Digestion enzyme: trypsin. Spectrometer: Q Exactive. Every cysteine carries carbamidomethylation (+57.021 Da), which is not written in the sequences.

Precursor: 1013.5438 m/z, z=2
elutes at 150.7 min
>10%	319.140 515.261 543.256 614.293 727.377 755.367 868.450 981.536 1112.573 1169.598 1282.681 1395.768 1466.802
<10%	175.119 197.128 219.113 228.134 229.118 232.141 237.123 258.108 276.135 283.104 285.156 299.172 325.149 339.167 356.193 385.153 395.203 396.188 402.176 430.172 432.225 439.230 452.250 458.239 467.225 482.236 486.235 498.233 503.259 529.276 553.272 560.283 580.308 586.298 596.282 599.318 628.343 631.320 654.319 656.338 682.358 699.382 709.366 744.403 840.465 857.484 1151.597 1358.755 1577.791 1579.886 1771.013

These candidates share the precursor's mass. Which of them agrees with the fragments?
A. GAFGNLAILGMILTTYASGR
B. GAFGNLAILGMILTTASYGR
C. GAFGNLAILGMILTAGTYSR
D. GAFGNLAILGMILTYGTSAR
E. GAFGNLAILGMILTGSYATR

B = GAFGNLAILGMILTTASYGR. A count of matched b and y ions gives 18 for A, 20 for B, 16 for C, 16 for D and 16 for E.

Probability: 99%
Peak identities:
175.119 y1
219.113 internal AF
228.134 internal NL
232.141 y2
276.135 b3
285.156 internal GNL
299.172 internal NLA
319.140 internal FGN
356.193 internal GNLA
395.203 y3
430.172 b5-NH3
432.225 internal FGNL
482.236 y4
543.256 b6-NH3
553.272 y5
560.283 b6
614.293 b7-NH3
631.320 b7
654.319 y6
727.377 b8-NH3
744.403 b8
755.367 y7
840.465 b9-NH3
857.484 b9
868.450 y8
981.536 y9
1112.573 y10
1151.597 y11-H2O
1169.598 y11
1282.681 y12
1395.768 y13
1466.802 y14
1579.886 y15